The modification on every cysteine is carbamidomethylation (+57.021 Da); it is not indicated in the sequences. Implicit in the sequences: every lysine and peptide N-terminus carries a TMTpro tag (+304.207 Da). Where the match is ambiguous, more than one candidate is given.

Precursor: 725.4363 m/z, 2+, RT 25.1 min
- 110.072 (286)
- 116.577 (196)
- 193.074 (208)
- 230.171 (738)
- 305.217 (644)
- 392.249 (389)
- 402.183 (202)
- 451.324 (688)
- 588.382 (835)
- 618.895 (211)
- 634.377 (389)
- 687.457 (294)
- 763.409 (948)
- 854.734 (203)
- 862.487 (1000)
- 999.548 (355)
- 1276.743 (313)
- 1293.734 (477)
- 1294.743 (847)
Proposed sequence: SIEEVHK (confident)
Modified residues: only the fixed ones; Elemental formula: C52[13C]14H110N12[15N]4O19; Calculated monoisotopic mass: 1448.8484 Da; Share of listed intensity explained: 63%; Bonds covered: 5 of 6; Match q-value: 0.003; Order taken from the database: I2-E3
Marked peaks:
y1 451.324
y2 588.382
y3 687.457
b1 392.249
b3 634.377
b4 763.409
b5 862.487
b6 999.548
Imm-H 110.072
whole tag 305.217

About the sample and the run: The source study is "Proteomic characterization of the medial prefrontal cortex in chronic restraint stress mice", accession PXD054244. The specimen is from Mus musculus. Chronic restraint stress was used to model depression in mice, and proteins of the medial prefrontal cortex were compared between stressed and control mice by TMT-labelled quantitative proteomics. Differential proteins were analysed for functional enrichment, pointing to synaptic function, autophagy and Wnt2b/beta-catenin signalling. The sample: material: medial prefrontal cortex. The proteins underwent trypsin digestion. Data were collected on Orbitrap Fusion Lumos.